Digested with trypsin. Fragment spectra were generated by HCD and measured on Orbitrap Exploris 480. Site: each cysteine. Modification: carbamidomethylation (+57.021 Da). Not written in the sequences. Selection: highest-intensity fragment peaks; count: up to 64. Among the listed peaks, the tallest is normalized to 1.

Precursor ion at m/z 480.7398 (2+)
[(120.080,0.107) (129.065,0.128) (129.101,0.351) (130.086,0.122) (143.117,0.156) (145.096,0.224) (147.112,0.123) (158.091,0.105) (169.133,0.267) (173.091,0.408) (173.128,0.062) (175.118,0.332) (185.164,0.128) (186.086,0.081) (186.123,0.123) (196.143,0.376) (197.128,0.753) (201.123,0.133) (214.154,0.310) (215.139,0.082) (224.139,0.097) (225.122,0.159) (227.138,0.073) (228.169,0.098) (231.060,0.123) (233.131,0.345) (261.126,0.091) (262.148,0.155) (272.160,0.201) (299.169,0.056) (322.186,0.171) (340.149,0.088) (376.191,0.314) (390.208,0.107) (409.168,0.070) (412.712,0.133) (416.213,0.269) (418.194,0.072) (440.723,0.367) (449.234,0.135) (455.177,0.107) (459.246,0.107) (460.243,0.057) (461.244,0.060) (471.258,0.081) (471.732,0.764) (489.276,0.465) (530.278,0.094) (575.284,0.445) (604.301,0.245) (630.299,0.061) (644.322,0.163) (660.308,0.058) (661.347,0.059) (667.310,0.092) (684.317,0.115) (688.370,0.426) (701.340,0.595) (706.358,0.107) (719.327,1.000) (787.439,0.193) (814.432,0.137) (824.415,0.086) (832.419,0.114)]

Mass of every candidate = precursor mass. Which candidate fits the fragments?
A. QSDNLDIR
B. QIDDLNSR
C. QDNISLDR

Candidate B.

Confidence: 99%
Annotation: [(158.091, "y1-NH3"), (175.118, "y1"), (214.154, "a2"), (224.139, "b2-H2O"), (225.122, "b2-NH3"), (262.148, "y2"), (340.149, "b3-NH3"), (376.191, "y3"), (455.177, "b4-NH3"), (471.258, "y4-H2O"), (471.732, "prec-H2O²⁺"), (489.276, "y4"), (604.301, "y5"), (719.327, "y6"), (832.419, "y7")]